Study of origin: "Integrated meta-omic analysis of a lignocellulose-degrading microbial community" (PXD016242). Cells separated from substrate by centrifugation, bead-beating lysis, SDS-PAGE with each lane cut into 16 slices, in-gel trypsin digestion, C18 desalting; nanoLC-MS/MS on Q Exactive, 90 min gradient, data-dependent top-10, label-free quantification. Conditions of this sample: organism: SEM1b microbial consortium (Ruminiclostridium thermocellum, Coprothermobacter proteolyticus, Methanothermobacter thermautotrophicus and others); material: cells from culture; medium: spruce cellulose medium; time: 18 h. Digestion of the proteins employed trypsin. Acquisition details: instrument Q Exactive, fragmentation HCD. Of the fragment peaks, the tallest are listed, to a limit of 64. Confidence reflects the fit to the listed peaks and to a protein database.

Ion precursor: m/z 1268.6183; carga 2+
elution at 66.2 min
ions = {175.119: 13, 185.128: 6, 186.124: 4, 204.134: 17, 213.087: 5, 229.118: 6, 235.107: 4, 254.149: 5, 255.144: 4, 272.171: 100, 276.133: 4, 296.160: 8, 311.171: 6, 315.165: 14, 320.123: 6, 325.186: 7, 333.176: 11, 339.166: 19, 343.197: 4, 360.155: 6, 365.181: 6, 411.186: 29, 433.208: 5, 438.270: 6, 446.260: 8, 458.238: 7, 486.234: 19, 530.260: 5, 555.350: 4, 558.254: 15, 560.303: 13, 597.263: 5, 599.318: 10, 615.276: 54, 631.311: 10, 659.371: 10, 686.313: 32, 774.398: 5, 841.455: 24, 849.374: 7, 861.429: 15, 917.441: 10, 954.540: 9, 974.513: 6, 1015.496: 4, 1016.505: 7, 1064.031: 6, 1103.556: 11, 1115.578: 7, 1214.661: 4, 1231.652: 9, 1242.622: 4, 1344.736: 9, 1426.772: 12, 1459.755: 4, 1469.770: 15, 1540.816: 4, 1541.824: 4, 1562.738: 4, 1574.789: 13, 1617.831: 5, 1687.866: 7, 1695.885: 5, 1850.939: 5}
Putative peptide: [-17.0265]-QALDFGAYIDDLKEISDVNLEGK
Match probability: 0.90
Molecular formula: C113H174N26O40; Intensity explained: 50%; Bonds covered: 19 of 22; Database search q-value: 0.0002; Protein match: Thioredoxin reductase (Cthe_1946, A3DGT5); Protein positions: 188-210
Annotation: 615.28 = b6 | 686.31 = b7 | 411.19 = b4 | 204.13 = y2 | 861.43 = y8 | 558.25 = b5 | 315.17 = y3-H2O | 1574.79 = y14 | 560.30 = y5 | 1103.56 = y10 | 333.18 = y3 | 659.37 = y6 | 1231.65 = y11 | 1344.74 = y12 | 296.16 = b3 | 446.26 = y4 | 849.37 = b8 | 1687.87 = y15 | 974.51 = y9 | 320.12 = int DFG | 185.13 = int AL | 229.12 = int LD | 1850.94 = y16 | 433.21 = int LDFG | 774.40 = y7 | 530.26 = a5 | 597.26 = b6-H2O | 1562.74 = b14 | 1459.76 = y13 | 235.11 = int AY | 186.12 = y2-H2O | 276.13 = int FGA